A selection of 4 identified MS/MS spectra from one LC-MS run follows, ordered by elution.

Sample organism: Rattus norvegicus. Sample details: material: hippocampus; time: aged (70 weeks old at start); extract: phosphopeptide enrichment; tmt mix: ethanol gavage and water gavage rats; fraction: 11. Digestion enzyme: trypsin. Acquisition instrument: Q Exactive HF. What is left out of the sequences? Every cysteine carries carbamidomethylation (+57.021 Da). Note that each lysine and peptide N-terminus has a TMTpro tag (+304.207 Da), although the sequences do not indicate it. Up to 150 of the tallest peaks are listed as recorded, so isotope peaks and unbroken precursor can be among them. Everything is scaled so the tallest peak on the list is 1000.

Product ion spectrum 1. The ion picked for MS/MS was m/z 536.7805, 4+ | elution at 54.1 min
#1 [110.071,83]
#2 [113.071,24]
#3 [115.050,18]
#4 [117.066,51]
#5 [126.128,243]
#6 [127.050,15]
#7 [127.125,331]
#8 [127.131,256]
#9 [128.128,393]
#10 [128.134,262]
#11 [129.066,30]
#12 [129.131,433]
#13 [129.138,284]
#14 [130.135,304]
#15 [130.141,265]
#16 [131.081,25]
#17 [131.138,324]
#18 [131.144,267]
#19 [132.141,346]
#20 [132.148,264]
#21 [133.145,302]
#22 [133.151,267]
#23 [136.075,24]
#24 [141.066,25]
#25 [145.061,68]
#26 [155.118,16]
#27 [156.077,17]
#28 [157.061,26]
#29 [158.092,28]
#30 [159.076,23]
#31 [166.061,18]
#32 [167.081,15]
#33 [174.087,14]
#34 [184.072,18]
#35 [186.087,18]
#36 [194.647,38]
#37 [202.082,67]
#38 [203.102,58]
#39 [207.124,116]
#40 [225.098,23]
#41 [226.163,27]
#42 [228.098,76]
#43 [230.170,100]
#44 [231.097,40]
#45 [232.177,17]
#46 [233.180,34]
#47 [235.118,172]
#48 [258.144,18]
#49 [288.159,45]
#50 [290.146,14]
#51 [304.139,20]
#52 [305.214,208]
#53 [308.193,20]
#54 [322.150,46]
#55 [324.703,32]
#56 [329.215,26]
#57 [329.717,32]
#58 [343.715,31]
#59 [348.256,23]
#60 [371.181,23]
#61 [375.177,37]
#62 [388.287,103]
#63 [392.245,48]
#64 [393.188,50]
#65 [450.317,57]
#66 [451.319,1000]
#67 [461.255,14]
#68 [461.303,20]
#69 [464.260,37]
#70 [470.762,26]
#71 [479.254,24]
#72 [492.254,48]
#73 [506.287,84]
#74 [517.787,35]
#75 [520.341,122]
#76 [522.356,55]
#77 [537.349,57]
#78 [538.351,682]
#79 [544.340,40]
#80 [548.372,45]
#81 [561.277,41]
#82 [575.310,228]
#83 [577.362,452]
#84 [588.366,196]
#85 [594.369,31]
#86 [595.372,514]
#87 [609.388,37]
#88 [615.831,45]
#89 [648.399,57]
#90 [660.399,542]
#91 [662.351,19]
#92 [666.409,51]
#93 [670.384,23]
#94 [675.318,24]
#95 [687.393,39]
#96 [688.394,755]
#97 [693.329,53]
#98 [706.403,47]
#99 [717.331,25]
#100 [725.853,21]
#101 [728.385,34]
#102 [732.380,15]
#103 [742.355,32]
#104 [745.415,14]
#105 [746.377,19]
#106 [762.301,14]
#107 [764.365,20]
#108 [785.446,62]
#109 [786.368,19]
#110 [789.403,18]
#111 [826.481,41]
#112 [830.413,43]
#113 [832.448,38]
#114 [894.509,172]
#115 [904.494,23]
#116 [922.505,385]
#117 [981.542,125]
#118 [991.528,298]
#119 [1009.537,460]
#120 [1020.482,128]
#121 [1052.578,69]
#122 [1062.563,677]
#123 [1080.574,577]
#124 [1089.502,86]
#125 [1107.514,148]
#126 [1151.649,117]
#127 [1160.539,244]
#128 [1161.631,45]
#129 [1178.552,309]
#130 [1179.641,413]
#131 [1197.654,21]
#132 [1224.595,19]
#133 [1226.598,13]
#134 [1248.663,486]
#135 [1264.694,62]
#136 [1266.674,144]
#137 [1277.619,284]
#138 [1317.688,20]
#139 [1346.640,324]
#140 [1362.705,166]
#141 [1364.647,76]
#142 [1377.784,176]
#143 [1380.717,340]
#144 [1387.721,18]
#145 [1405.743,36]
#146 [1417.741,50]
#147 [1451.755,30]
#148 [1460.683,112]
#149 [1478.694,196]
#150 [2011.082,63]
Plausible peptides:
1. SNS(ph)LPHSAVSNAGSK - almost certain, 99%
Matched intensity: 69%
Identified fragments: y1 at 451.319, b4-H3PO4 at 688.394, b8-H3PO4 at 1080.574, y3 at 595.372, b7-H3PO4 at 1009.537, y3-H2O at 577.362, reporter at 129.131, b9-H3PO4 at 1179.641, reporter at 128.128, b6-H3PO4 at 922.505, reporter at 132.141, b11-H3PO4 at 1380.717, reporter at 127.125, reporter at 131.138, b10-H2O at 1346.640, b8 at 1178.552, reporter at 130.135, reporter at 133.145, reporter at 129.138, b9 at 1277.619, reporter at 131.144, reporter at 133.151, reporter at 130.141, reporter at 132.148, reporter at 128.134, reporter at 127.131, b8-H2O at 1160.539, reporter at 126.128, b3-H3PO4 at 575.310, tag ion at 305.214, b11 at 1478.694, PH internal at 235.118, b7 at 1107.514, b10-H3PO4 at 1266.674, b6 at 1020.482, y2-H2O at 520.341, PH-CO internal at 207.124, b11-H2O at 1460.683, b7-H2O at 1089.502, b2 at 506.287, immonium H at 110.071, b10 at 1364.647, GS internal at 145.061, SN internal at 202.082, b5-H3PO4 at 785.446, y4-H2O at 648.399, y4 at 666.409, GS-CO internal at 117.066, PHSA internal at 393.188, b1 at 392.245, PHSAV internal at 492.254, PHS internal at 322.150, y4-H2O^2+ at 324.703, b12-H3PO4 at 1451.755, AG internal at 129.066, NA-CO internal at 158.092, y1^2+ at 226.163, SA-H2O internal at 141.066, SA-CO internal at 131.081, SA internal at 159.076, HS internal at 225.098, PHS-H2O internal at 304.139, b4 at 786.368, NA internal at 186.087, SN-H2O internal at 184.072, SAV internal at 258.144, GS-H2O internal at 127.050, SN-CO internal at 174.087

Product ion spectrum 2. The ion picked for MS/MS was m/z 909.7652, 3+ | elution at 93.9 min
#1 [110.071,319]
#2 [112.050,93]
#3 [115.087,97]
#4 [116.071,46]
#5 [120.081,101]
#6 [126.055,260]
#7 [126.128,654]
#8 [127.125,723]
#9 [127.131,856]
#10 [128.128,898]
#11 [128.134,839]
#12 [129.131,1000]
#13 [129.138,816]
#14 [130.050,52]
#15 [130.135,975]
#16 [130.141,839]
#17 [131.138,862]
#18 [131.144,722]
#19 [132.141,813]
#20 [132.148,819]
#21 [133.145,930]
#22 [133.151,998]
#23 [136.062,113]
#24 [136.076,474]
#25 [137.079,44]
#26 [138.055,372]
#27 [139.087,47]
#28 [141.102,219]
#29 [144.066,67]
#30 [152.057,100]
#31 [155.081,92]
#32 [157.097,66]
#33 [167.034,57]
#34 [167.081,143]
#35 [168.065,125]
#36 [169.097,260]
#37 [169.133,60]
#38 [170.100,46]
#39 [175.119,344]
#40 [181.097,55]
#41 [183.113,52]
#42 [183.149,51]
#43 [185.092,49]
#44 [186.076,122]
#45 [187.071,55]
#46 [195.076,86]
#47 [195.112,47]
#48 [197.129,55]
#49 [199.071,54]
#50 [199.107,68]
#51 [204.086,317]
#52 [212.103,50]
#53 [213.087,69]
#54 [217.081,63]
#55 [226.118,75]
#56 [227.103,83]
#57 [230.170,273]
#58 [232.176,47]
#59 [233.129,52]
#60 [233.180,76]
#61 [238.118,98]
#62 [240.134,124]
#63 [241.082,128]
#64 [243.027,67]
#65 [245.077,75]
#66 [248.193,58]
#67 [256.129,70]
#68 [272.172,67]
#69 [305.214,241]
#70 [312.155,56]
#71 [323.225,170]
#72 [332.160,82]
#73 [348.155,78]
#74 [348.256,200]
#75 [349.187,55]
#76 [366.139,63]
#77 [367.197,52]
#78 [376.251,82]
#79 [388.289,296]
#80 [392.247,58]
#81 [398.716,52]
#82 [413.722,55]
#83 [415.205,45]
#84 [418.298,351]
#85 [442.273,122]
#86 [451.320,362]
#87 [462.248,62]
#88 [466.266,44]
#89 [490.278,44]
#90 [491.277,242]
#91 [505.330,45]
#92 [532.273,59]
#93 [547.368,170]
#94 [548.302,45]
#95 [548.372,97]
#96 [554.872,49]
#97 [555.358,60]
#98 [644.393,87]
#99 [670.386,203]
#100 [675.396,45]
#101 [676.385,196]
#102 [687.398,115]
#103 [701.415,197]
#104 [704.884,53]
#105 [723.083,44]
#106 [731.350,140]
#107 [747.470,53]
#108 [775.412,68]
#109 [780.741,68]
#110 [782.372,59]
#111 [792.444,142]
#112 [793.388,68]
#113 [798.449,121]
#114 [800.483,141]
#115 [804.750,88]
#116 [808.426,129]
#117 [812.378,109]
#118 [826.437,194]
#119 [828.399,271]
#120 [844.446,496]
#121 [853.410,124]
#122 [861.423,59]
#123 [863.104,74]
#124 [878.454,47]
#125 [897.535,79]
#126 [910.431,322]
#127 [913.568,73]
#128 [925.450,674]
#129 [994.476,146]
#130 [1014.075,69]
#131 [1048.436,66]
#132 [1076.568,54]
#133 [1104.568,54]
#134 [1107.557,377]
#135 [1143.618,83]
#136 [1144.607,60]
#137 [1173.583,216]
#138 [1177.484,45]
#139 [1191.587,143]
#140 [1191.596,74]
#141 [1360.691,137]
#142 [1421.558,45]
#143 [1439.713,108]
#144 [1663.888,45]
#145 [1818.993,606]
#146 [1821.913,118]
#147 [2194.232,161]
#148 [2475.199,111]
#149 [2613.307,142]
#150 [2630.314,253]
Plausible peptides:
1. HIDSSPYSPAYLS(ph)PPPESGWR - almost certain, 99%
Matched intensity: 59%; Protein match: CREB-regulated transcription coactivator 2 (Crtc2, Q3LRZ1); Position in protein: 124-144
Identified fragments: reporter at 129.131, reporter at 133.151, reporter at 130.135, reporter at 133.145, reporter at 128.128, reporter at 131.138, reporter at 127.131, reporter at 128.134, reporter at 130.141, reporter at 132.148, reporter at 129.138, reporter at 132.141, reporter at 127.125, reporter at 131.144, y8 at 925.450, reporter at 126.128, b5 at 844.446, immonium Y at 136.076, y10-H3PO4 at 1107.557, y1 at 175.119, immonium H at 110.071, y7 at 828.399, tag ion at 305.214, b8-H2O at 1173.583, b3 at 670.386, b5-H2O at 826.437, y9-H3PO4 at 994.476, y6 at 731.350, b1 at 442.273, SPA-H2O internal at 238.118, PAY internal at 332.160, SPY internal at 348.155, b8 at 1191.596, SPA internal at 256.129, b6-H2O^2+ at 462.248, b2 at 555.358, b5-H2O^2+ at 413.722, a7 at 1076.568, b7 at 1104.568, immonium Y M+1 at 137.079

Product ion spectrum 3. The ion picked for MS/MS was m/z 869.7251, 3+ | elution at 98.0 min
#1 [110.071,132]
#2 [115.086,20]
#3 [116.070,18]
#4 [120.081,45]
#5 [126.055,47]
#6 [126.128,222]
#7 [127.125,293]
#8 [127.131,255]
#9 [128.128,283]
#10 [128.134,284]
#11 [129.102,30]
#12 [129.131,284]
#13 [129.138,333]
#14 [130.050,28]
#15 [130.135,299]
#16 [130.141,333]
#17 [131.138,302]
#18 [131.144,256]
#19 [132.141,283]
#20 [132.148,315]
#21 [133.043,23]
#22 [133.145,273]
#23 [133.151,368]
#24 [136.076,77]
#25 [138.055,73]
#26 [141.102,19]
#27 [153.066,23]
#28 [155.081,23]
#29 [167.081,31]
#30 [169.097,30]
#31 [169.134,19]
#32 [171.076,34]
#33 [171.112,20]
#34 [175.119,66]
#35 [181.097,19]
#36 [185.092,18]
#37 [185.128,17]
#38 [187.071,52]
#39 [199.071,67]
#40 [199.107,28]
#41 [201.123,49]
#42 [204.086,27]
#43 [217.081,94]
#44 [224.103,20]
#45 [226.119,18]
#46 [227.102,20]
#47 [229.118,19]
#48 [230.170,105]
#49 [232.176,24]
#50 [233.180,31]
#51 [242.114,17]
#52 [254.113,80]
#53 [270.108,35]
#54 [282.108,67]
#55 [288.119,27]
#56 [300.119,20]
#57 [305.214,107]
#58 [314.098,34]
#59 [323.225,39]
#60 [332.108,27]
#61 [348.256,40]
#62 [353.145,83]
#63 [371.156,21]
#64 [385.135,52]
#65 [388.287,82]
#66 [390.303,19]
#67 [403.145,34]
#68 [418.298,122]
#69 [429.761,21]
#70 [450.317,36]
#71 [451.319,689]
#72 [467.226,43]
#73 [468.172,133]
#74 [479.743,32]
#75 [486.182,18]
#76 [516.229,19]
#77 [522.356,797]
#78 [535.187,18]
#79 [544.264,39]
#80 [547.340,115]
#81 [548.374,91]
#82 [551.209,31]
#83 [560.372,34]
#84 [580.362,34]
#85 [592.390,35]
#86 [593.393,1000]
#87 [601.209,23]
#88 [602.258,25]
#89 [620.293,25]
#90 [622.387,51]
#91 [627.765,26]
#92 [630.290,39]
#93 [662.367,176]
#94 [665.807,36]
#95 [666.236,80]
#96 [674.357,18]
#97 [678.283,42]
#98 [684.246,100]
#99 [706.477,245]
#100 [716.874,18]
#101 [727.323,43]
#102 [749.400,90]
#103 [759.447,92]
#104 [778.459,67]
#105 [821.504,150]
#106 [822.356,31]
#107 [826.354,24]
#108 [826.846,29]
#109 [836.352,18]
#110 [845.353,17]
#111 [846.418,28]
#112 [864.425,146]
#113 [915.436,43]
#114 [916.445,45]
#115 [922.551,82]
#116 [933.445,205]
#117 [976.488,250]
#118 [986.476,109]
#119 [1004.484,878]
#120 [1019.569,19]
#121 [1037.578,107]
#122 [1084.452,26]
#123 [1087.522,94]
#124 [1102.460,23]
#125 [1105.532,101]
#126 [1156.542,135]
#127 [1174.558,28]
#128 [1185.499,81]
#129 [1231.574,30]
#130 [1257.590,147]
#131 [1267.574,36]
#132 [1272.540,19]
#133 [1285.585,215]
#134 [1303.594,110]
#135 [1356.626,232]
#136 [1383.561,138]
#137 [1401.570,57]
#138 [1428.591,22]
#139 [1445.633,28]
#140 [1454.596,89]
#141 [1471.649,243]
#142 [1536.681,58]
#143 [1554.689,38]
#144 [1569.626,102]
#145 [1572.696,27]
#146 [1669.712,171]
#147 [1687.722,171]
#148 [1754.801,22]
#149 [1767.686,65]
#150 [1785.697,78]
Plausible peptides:
1. LEDSDS(ph)ATS(ph)EADTDIAAK - almost certain, 98%
Matched intensity: 64%; Protein match: Centrosomal protein of 41 kDa (Cep41, Q4KM37); Position in protein: 57-74
Identified fragments: y3 at 593.393, b7-H3PO4 at 1004.484, y2 at 522.356, y1 at 451.319, reporter at 133.151, reporter at 129.138, reporter at 130.141, reporter at 132.148, reporter at 131.138, reporter at 130.135, reporter at 127.125, reporter at 128.134, reporter at 129.131, reporter at 132.141, reporter at 128.128, reporter at 133.145, reporter at 131.144, reporter at 127.131, y4 at 706.477, reporter at 126.128, b6-H3PO4 at 933.445, b3 at 662.367, y5 at 821.504, b5 at 864.425, b1 at 418.298, b2 at 547.340, y7 at 1037.578, tag ion at 305.214, b8-H3PO4 at 1105.532, DT internal at 217.081, b4 at 749.400, y6 at 922.551, b8-H2O at 1185.499, DT-H2O internal at 199.071, b10-H3PO4 at 1401.570, AD internal at 187.071, DI-CO internal at 201.123, ADT-H2O internal at 270.108, EDS-H2O internal at 314.098, ADTD internal at 403.145, b5-H2O at 846.418, EDS internal at 332.108, ADT internal at 288.119, b7-H2O at 1084.452, b7 at 1102.460, y7-H2O at 1019.569, DI internal at 229.118, b9-H3PO4 at 1272.540, a1 at 390.303, IA internal at 185.128

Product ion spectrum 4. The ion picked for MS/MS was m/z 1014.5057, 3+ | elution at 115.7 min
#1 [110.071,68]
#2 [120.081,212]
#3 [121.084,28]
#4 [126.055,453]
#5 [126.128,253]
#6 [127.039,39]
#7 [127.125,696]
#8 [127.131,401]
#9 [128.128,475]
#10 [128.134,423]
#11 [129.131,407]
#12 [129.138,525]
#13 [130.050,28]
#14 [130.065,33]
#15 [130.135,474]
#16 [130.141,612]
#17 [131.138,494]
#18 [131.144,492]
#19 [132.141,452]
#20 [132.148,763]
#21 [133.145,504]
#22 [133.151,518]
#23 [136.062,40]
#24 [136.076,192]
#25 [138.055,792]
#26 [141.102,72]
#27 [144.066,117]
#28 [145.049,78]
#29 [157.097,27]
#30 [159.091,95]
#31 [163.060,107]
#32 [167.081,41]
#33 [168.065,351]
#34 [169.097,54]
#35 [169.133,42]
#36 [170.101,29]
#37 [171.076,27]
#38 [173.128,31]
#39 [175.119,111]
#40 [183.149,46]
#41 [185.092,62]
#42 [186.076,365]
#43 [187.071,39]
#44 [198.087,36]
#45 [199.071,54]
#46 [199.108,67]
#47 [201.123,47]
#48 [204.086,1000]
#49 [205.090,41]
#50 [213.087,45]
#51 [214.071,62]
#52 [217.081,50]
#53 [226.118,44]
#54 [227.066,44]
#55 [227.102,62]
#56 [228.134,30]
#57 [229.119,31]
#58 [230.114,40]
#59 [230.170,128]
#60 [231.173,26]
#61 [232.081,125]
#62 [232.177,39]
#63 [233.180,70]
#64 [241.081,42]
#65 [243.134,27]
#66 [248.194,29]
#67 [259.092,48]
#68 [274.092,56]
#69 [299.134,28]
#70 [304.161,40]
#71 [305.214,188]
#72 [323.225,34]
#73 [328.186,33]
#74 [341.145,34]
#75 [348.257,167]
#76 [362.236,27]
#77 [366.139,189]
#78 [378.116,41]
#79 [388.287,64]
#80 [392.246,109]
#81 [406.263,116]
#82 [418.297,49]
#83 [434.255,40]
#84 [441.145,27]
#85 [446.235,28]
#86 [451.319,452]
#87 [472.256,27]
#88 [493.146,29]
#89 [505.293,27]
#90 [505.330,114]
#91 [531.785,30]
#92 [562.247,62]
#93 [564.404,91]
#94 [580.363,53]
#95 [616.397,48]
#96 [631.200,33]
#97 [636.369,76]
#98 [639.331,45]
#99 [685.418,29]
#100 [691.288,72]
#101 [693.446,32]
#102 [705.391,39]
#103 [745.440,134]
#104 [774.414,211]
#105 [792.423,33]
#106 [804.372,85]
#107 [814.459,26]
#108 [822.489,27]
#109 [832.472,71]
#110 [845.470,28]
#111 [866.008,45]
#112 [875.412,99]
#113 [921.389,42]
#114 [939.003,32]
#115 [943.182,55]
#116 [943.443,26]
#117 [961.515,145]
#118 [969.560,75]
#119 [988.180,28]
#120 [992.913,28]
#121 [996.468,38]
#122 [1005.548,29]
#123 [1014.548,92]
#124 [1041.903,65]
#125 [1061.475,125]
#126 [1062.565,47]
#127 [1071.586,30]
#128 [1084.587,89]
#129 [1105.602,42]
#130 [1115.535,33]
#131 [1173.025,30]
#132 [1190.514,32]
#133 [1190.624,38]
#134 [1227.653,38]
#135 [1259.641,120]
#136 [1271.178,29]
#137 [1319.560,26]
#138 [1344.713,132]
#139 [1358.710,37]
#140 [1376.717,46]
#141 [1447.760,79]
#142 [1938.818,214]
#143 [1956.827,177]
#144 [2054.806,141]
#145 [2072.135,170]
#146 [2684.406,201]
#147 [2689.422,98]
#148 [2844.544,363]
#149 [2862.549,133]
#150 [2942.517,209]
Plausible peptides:
1. SLMS(ph)S(ph)PEDLTKDFEELK - highly likely, 85%
2. something else - less likely, 15%
Matched intensity: 46%; Protein match: Microtubule-associated protein 1B (Map1b, P15205); Position in protein: 821-837
Identified fragments: reporter at 132.148, reporter at 127.125, reporter at 130.141, reporter at 129.138, reporter at 133.151, reporter at 133.145, reporter at 131.138, reporter at 131.144, reporter at 128.128, reporter at 130.135, reporter at 132.141, y1 at 451.319, reporter at 128.134, reporter at 129.131, reporter at 127.131, reporter at 126.128, immonium F at 120.081, tag ion at 305.214, y12 at 2072.135, b2 at 505.330, b1 at 392.246, y2 at 564.404, y6 at 1084.587, b3 at 636.369, y5 at 969.560, y9^2+ at 866.008, b4-H3PO4 at 705.391, y3 at 693.446, immonium F M+1 at 121.084, y4 at 822.489